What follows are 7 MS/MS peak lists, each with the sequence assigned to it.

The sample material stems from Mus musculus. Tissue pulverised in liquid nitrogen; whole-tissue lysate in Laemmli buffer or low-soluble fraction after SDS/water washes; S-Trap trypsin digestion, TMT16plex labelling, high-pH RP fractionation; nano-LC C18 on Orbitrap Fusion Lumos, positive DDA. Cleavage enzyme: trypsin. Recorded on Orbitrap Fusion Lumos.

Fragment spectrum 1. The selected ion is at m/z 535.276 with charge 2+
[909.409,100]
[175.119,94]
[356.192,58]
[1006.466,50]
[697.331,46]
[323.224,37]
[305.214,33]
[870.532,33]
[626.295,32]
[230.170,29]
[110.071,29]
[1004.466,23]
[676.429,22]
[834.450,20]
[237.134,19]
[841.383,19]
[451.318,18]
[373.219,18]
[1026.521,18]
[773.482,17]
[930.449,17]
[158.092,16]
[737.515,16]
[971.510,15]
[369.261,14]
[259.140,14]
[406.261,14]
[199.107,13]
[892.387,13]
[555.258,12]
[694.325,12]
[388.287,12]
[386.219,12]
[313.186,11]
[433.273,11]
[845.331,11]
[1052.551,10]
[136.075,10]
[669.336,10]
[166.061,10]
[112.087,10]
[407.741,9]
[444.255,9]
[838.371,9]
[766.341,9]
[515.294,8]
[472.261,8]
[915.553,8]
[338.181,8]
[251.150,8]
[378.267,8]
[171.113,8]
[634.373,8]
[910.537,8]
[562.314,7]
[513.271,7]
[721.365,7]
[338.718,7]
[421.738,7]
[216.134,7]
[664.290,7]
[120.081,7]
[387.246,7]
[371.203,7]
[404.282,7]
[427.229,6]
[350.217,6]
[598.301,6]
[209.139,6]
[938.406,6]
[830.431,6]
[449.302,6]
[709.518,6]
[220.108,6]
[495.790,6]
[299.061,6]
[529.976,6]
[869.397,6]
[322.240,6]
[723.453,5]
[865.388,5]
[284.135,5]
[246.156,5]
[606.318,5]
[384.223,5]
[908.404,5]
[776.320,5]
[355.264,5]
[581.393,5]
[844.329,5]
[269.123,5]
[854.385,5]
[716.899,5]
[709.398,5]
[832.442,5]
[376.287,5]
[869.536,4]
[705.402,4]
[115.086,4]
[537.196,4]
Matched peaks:
112.087 → imm R-NH3
158.092 → y1-NH3
175.119 → y1
259.140 → y2-NH3
305.214 → cleaved tag
356.192 → y3-NH3
373.219 → y3
378.267 → a1
406.261 → b1
427.229 → y4-NH3
444.255 → y4
515.294 → y5
555.258 → b2
598.301 → a3
626.295 → b3
664.290 → y6
669.336 → a4
697.331 → b4
Possible identities:
1. [+304.2071]-TC[+45.9877]AAPTR 0.90
Protein: Ankyrin-1 (Ank1, Q02357)

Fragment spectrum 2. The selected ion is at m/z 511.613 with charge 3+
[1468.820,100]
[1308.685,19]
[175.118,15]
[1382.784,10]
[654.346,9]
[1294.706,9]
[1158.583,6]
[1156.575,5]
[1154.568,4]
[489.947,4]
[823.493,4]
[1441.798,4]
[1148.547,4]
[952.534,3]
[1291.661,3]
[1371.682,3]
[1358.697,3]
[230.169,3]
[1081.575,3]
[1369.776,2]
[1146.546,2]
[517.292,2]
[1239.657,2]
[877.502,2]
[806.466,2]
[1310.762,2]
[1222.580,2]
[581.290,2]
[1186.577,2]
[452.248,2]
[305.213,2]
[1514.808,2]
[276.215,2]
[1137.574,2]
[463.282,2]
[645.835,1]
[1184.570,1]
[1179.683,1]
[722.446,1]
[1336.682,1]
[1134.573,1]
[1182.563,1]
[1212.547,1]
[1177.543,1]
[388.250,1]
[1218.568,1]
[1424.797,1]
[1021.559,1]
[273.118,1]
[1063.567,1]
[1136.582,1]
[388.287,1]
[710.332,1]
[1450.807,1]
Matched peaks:
175.118 → y1
273.118 → y2-NH3
305.213 → cleaved tag
452.248 → b1
517.292 → b2-CH4SO
581.290 → b2
710.332 → b3
722.446 → y3
806.466 → y4-NH3
823.493 → y4
952.534 → y5
1063.567 → y6-H2O
1081.575 → y6
1179.683 → b5-CH4SO
1294.706 → b6-CH4SO
1358.697 → b6
Possible identities:
1. (+304.21)-M(+15.99)EETK(+304.21)DR 0.90
Modified residues: a TMTpro tag on the N-terminus, oxidation on M1 and a TMTpro tag on K5 | Calculated mass: 1531.8161 Da | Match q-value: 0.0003 | Protein: Protein FAM210A (Fam210a, Q8BGY7)

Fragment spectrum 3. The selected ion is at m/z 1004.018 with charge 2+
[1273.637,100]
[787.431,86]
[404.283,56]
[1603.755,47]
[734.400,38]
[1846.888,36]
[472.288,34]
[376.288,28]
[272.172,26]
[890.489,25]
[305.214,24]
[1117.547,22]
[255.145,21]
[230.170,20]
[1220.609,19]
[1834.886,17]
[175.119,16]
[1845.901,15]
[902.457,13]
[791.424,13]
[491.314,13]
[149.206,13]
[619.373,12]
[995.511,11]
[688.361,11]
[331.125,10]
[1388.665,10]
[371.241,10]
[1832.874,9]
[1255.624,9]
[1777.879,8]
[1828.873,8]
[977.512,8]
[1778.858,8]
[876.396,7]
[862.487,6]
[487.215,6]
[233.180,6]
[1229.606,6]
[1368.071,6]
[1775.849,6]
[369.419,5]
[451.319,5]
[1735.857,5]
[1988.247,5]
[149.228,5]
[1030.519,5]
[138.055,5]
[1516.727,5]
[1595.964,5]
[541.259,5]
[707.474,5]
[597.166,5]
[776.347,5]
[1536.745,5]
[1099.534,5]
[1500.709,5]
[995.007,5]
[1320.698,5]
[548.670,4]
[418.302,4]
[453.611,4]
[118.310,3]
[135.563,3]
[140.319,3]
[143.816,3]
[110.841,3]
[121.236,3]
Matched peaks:
175.119 → y1
255.145 → y2-NH3
272.172 → y2
305.214 → cleaved tag
331.125 → int(SQD)
371.241 → y3
376.288 → a1
404.283 → b1
472.288 → y4
491.314 → b2
619.373 → b3
688.361 → y6
734.400 → b4
787.431 → y7
791.424 → b5
890.489 → b6
902.457 → y8
995.007 → parent-H2O++
995.511 → parent-NH3++
1030.519 → y9
1099.534 → y10-H2O
1117.547 → y10
1220.609 → b9
1255.624 → y12-H2O
1273.637 → y12
1388.665 → y13
1516.727 → y14
1603.755 → y15
1735.857 → b14
Possible identities:
1. (+304.21)-VSQDGVSQDVSETVPR 0.99
Modified residues: a TMTpro tag on the N-terminus | Calculated mass: 2006.0241 Da | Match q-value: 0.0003

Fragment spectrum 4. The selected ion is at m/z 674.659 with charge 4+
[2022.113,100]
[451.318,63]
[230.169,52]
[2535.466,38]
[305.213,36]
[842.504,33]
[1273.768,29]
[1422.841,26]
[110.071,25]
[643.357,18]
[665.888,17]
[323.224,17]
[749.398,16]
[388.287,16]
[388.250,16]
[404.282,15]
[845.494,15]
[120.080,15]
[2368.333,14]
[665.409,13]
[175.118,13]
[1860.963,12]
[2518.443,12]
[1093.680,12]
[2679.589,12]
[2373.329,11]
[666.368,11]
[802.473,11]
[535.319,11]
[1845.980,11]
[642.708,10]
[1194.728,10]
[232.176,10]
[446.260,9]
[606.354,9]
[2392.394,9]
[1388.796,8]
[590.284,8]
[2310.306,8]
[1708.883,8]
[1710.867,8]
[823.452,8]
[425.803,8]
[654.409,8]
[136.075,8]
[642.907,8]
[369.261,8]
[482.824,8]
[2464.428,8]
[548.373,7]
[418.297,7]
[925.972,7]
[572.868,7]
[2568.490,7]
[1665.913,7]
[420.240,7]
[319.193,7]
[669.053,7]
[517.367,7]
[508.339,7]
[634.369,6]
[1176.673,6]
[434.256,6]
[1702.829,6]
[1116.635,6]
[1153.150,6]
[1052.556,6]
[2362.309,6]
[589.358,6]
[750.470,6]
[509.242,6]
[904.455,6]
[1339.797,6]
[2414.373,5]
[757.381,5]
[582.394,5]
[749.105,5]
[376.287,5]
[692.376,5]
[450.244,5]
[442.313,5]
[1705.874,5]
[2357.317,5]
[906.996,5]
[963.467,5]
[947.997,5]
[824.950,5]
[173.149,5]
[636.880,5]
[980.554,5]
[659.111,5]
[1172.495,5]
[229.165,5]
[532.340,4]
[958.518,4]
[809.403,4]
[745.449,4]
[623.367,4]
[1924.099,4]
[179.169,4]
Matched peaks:
120.080 → imm F
305.213 → cleaved tag
369.261 → b1++
425.803 → b2++
442.313 → y2++
451.318 → y1
482.824 → b3++
572.868 → y4++
589.358 → b5-NH3++
654.409 → b6++
749.105 → b11+++
824.950 → b9-NH3++
906.996 → b10++
1093.680 → b4
1194.728 → b5
1273.768 → y5
1388.796 → y6
1422.841 → b7
1665.913 → b9
Possible identities:
1. (+304.21)-K(+304.21)LNETLDENFK(+304.21)K(+304.21) 0.99
Modified residues: a TMTpro tag on the N-terminus, a TMTpro tag on K1, a TMTpro tag on K11 and a TMTpro tag on K12 | Calculated mass: 2694.6062 Da | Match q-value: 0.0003 | Protein: BAR/IMD domain-containing adapter protein 2-like 1 (Baiap2l1, Q9DBJ3)

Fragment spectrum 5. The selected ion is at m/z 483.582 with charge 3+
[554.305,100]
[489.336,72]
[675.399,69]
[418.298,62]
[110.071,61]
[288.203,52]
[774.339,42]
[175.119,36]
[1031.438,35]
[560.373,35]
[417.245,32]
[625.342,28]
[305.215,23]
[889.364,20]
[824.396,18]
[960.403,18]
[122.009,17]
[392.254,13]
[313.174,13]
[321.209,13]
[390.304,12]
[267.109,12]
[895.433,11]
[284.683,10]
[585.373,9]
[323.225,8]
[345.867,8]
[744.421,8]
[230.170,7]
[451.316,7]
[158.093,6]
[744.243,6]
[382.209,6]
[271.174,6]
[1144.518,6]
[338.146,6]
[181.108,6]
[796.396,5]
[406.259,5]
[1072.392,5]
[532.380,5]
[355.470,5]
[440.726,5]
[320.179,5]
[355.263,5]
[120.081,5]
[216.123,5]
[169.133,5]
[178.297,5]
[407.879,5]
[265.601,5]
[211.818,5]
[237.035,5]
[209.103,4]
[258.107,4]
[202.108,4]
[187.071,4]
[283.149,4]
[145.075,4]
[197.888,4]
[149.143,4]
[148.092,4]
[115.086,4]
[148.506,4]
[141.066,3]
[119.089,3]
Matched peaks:
110.071 → imm H
158.093 → y1-NH3
175.119 → y1
181.108 → int(AH-CO)
187.071 → int(AD)
209.103 → int(AH)
258.107 → int(AAD)
267.109 → int(HE)
271.174 → y2-NH3
288.203 → y2
305.215 → cleaved tag
313.174 → y5++
338.146 → int(AHE)
390.304 → a1
417.245 → y3
418.298 → b1
489.336 → b2
532.380 → a3
554.305 → y4
560.373 → b3
625.342 → y5
675.399 → b4
774.339 → y6
796.396 → a5
824.396 → b5
889.364 → y7
895.433 → b6
960.403 → y8
1031.438 → y9
Possible identities:
1. [+304.2071]-LAADC[+45.9877]AHELR 0.90
Protein: Dehydrogenase/reductase SDR family member 1 (Dhrs1, Q99L04)

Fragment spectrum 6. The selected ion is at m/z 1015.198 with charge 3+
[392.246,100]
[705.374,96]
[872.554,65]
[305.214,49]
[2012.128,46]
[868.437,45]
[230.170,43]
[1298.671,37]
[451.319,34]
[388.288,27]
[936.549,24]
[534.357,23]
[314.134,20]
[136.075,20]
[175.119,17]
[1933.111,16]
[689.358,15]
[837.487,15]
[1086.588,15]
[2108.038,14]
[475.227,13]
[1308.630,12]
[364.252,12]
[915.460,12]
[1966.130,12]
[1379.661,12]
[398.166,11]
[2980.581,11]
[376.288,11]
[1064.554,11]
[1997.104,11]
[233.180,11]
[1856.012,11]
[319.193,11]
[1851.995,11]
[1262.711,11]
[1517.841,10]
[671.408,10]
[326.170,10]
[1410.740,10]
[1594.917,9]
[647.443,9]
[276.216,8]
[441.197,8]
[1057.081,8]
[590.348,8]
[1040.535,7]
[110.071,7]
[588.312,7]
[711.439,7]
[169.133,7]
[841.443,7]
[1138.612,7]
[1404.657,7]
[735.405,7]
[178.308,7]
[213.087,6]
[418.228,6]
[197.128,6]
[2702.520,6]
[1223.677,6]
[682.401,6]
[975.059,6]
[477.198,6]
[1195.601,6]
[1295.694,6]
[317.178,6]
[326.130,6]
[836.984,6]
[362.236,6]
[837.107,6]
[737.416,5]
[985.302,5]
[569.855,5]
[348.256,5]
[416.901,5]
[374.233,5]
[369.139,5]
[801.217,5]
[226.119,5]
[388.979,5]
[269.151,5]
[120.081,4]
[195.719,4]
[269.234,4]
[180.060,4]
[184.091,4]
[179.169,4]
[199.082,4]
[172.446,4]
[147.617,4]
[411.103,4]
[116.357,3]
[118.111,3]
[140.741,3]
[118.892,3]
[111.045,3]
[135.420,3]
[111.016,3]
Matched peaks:
120.081 → imm F
136.075 → imm Y
305.214 → cleaved tag
314.134 → int(PTD)
326.170 → int(PVE)
364.252 → a1
392.246 → b1
441.197 → int(PVED)
451.319 → y1
477.198 → int(PTDY)
534.357 → y2-CH4SO
590.348 → b3
647.443 → y3-CH4SO
705.374 → b4
711.439 → y3
868.437 → b5
872.554 → y5-CH4SO
936.549 → y5
1064.554 → b7
1308.630 → b9
1379.661 → b10
1517.841 → y7
2108.038 → b13
Possible identities:
1. [+304.2071]-SPTDYPVEDAFC[+45.9877]K[+304.2071]PQLM[+15.9949]K[+304.2071] 0.90
Protein: Retinoic acid-induced protein 3 (Gprc5a, Q8BHL4)

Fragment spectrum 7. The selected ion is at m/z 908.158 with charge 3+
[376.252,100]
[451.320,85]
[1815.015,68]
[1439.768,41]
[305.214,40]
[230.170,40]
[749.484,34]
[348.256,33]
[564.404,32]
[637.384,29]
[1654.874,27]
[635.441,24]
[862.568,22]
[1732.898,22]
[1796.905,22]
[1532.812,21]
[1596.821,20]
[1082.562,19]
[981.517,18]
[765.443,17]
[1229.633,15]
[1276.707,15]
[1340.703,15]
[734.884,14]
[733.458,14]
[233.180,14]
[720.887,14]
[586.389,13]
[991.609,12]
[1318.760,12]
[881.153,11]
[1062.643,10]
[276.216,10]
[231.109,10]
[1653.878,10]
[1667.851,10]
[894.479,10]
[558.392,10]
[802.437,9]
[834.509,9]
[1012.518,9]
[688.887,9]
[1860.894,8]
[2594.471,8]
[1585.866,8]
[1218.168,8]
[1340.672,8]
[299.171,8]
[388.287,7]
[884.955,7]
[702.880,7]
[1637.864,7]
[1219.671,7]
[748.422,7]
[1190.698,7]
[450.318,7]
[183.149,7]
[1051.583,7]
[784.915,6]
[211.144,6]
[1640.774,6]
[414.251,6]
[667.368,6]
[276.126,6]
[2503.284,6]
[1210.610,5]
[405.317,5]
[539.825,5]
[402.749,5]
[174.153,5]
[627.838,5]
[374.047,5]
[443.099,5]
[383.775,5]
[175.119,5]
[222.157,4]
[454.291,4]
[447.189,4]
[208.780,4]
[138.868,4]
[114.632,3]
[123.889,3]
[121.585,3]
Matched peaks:
299.171 → int(LNA)
305.214 → cleaved tag
451.320 → y1
564.404 → y2
635.441 → y3
749.484 → y4
862.568 → y5
991.609 → y6
1062.643 → y7
1190.698 → y8
1318.760 → y10
1340.703 → b6-CH4SO
1596.821 → b9-CH4SO
1667.851 → b10-CH4SO
1796.905 → b11-CH4SO
1860.894 → b11
Possible identities:
1. (+304.21)-M(+15.99)K(+304.21)EEM(+15.99)DGAQAELNALK(+304.21) 0.99
Modified residues: a TMTpro tag on the N-terminus, oxidation on M1, a TMTpro tag on K2, oxidation on M5 and a TMTpro tag on K16 | Calculated mass: 2721.4499 Da | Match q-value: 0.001 | Protein: Tumor susceptibility gene 101 protein (Tsg101, Q61187)